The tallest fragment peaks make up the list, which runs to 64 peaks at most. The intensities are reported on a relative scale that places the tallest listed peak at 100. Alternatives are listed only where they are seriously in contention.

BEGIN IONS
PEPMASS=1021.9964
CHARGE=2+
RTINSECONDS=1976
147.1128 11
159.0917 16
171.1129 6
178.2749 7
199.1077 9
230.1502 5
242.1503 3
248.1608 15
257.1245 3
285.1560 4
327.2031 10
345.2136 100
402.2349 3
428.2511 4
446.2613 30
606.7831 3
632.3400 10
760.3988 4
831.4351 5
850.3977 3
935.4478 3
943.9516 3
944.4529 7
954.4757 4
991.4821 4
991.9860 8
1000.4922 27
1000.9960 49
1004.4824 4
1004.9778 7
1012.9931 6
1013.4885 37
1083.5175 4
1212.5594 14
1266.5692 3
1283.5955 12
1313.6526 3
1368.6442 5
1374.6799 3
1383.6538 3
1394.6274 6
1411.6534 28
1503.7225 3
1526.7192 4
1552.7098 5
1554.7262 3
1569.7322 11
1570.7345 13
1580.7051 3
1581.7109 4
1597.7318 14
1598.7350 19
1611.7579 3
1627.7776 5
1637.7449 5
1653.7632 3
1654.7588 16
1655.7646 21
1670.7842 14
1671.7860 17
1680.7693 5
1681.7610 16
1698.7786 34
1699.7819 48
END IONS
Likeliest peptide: [+43.0058]-LQQQEQREEAQWTPTK [0.85]
Elemental formula: C86H135N27O31
Error: -1.7 ppm
Backbone bonds with an ion: 11 of 15
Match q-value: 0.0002
Measured neutral mass: 2041.978 Da
Order taken from the database: Q3-R7
Peak assignments: y1 = 147.1128 | imm W = 159.0917 | TP-CO internal = 171.1129 | TP internal = 199.1077 | y2-H2O = 230.1502 | y2 = 248.1608 | QQ internal = 257.1245 | b2 = 285.1560 | y3-H2O = 327.2031 | y3 = 345.2136 | y4-H2O = 428.2511 | y4 = 446.2613 | b9++ = 606.7831 | y5 = 632.3400 | y6 = 760.3988 | y7 = 831.4351 | y15-NH3++ = 935.4478 | y15++ = 943.9516 | y15++ M+1 = 944.4529 | b7 = 954.4757 | parent-H2O++ = 1012.9931 | parent-NH3++ = 1013.4885 | b8 = 1083.5175 | b9 = 1212.5594 | b10-NH3 = 1266.5692 | b10 = 1283.5955 | a11 = 1383.6538 | b11-NH3 = 1394.6274 | b11 = 1411.6534 | a12 = 1569.7322 | a12 M+1 = 1570.7345 | b12-NH3 = 1580.7051 | b12-NH3 M+1 = 1581.7109 | b12 = 1597.7318 | b12 M+1 = 1598.7350 | a13 = 1670.7842 | a13 M+1 = 1671.7860 | b13-H2O = 1680.7693 | b13-NH3 = 1681.7610 | b13 = 1698.7786 | b13 M+1 = 1699.7819

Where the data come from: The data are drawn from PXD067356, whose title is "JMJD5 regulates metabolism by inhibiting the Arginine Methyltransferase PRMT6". The study covers Homo sapiens and Mus musculus. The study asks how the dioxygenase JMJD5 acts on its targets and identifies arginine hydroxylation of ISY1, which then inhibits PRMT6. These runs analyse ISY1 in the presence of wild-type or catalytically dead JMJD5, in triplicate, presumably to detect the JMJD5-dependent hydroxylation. Recorded for this sample: genotype: JMJD5 wild type. Peptides were generated by digestion with trypsin. The spectra come from Orbitrap Fusion Lumos, and fragmentation was by HCD.